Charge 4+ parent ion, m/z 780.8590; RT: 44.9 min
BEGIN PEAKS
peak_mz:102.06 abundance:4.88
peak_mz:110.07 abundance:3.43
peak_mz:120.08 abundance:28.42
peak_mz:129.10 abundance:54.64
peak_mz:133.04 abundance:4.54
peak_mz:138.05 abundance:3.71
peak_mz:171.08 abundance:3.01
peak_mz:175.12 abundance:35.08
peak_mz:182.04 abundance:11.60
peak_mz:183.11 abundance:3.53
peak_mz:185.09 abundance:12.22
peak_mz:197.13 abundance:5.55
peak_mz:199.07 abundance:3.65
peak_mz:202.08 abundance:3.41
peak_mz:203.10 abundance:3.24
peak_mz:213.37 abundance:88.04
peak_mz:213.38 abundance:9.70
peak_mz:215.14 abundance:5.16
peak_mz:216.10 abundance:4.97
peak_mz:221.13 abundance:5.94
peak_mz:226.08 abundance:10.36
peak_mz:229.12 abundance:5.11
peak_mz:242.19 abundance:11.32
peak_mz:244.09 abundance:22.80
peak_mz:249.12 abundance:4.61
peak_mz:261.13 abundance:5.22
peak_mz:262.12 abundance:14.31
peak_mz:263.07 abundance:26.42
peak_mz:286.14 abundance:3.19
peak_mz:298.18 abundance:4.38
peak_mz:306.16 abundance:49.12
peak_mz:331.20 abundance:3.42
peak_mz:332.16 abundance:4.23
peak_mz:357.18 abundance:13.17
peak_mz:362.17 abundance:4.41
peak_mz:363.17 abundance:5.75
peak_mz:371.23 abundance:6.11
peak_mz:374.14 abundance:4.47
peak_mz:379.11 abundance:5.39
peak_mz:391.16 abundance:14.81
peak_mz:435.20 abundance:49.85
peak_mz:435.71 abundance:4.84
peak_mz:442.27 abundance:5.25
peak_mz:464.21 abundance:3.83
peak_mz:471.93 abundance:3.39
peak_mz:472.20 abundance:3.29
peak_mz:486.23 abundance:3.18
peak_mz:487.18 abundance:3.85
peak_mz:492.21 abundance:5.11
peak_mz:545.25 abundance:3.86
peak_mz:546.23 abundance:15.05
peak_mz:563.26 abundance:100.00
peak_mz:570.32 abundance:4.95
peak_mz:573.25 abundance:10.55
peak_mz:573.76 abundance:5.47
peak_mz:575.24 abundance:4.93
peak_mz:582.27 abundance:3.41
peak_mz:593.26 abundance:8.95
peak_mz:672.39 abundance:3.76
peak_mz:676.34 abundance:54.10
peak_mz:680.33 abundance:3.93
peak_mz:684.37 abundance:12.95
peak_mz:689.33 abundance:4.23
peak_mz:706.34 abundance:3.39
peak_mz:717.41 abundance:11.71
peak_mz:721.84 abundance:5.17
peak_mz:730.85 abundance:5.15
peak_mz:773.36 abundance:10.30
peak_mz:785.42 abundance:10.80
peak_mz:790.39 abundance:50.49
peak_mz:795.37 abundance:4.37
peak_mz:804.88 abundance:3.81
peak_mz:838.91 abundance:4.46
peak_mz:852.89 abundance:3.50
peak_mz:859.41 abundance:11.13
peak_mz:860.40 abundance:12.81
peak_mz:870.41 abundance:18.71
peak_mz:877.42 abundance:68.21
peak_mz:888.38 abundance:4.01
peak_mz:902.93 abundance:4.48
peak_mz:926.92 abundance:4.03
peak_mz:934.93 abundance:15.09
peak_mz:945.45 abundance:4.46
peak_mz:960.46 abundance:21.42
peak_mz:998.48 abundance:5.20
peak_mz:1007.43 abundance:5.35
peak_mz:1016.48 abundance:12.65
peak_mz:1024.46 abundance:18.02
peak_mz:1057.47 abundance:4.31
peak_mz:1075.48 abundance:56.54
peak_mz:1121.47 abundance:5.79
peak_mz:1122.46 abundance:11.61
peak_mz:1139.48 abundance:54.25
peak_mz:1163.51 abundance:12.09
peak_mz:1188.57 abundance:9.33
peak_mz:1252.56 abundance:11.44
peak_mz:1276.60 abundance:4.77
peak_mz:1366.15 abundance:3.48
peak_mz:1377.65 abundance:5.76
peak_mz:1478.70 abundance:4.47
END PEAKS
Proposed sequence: LKEAQNTC(cam)AM(ox)LTTFNEIDM(ox)SNIQEMR (prob. 0.95)
PTMs: carbamidomethylation on C8, oxidation on M10 and oxidation on M19
Chemical formula: C127H210N36O47S4
Precursor mass error: +1.2 ppm
Matched intensity: 77%
Cleavages seen: 23 of 25
Protein match: Dihydrolipoyllysine-residue succinyltransferase component of 2-oxoglutarate dehydrogenase complex, mitochondrial (DLST, P36957)
Residues: 238-263
Protein's organism: Homo sapiens
Precursor neutral mass: 3119.407 Da
Stretches of unproven order: L1-K2, F14-N15
Labelled peaks: imm E = 102.06 | imm F = 120.08 | imm C(cam) = 133.04 | y1 = 175.12 | TT-H2O internal = 185.09 | LT-H2O internal = 197.13 | SN internal = 202.08 | TT internal = 203.10 | LT internal = 215.14 | NT internal = 216.10 | TF-CO internal = 221.13 | NE-H2O internal = 226.08 | ID internal = 229.12 | b2 = 242.19 | NE internal = 244.09 | TF internal = 249.12 | M(ox)L internal = 261.13 | FN internal = 262.12 | DM(ox) internal = 263.07 | y2 = 306.16 | AM(ox)L internal = 332.16 | NEI internal = 357.18 | M(ox)LT internal = 362.17 | TFN internal = 363.17 | b3 = 371.23 | C(cam)AM(ox) internal = 379.11 | FNE internal = 391.16 | y3 = 435.20 | b4 = 442.27 | TTFN internal = 464.21 | NEID internal = 472.20 | TFNE internal = 492.21 | y4-H2O = 545.25 | y4-NH3 = 546.23 | y4 = 563.26 | b5 = 570.32 | b10++ = 582.27 | y5 = 676.34 | b12-H2O++ = 680.33 | b6 = 684.37 | b12++ = 689.33 | b13-H2O++ = 730.85 | y6-NH3 = 773.36 | b7 = 785.42 | y6 = 790.39 | b14-NH3++ = 804.88 | y7-H2O = 859.41 | y7-NH3 = 860.40 | b15++ = 870.41 | y7 = 877.42 | b16++ = 934.93 | b8 = 945.45 | y8-CH4SO = 960.46 | y8-NH3 = 1007.43 | b9 = 1016.48 | y8 = 1024.46 | y9-CH4SO = 1075.48 | y9-H2O = 1121.47 | y9-NH3 = 1122.46 | y9 = 1139.48 | b10 = 1163.51 | y10-CH4SO = 1188.57 | y10 = 1252.56 | b11 = 1276.60 | b12 = 1377.65 | b13 = 1478.70

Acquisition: Sample details: material: SDS-PAGE gel band of immunoprecipitate; treatment: immunoprecipitation with monoclonal antibody; extract: antibody pull-down, in-gel digest. Cleavage enzyme: trypsin. Fragmentation = HCD.